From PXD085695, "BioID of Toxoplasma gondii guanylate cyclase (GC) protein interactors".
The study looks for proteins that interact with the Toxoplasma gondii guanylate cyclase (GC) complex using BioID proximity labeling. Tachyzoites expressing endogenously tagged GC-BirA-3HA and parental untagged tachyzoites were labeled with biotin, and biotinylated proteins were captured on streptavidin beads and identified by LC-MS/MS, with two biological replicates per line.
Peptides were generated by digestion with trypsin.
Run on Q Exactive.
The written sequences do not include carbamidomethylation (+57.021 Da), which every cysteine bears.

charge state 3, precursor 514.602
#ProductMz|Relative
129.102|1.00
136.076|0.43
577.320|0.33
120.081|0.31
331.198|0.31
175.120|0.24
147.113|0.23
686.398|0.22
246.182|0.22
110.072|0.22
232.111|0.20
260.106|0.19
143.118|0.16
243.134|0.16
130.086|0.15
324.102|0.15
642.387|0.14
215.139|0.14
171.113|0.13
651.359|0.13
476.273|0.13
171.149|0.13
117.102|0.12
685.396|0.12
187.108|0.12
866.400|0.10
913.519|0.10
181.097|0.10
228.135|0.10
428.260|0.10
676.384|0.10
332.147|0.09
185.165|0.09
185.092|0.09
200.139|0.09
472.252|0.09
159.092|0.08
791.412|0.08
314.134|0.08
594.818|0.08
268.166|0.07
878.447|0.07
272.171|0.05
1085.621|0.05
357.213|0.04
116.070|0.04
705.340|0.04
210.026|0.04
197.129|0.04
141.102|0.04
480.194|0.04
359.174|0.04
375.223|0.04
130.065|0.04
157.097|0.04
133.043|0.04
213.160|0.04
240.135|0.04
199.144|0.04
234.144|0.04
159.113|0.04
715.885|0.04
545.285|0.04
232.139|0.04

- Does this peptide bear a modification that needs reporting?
  The answer is no.

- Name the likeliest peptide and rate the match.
  1) LKYCVSDVTTEVK	firm

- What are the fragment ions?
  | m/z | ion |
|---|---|
| 129.102 | y1-H2O |
| 130.086 | y1-NH3 |
| 133.043 | Imm-C(cam) |
| 136.076 | Imm-Y |
| 147.113 | y1 |
| 246.182 | y2 |
| 314.134 | int TTE-H2O |
| 332.147 | int TTE |
| 357.213 | y3-H2O |
| 375.223 | y3 |
| 476.273 | y4 |
| 577.320 | y5 |
| 676.384 | y6 |
| 791.412 | y7 |
| 866.400 | b7 |
| 878.447 | y8 |

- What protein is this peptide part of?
  Eukaryotic porin protein (BN1205_049600, B9Q0Q9), residues 56 to 68.

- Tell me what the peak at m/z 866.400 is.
  At m/z 866.400: b7, corresponding to the first 7 residues (LKYCVSD), charge 1+.

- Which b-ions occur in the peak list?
  b7.

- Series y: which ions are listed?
  y1, y2, y3, y4, y5, y6, y7 and y8.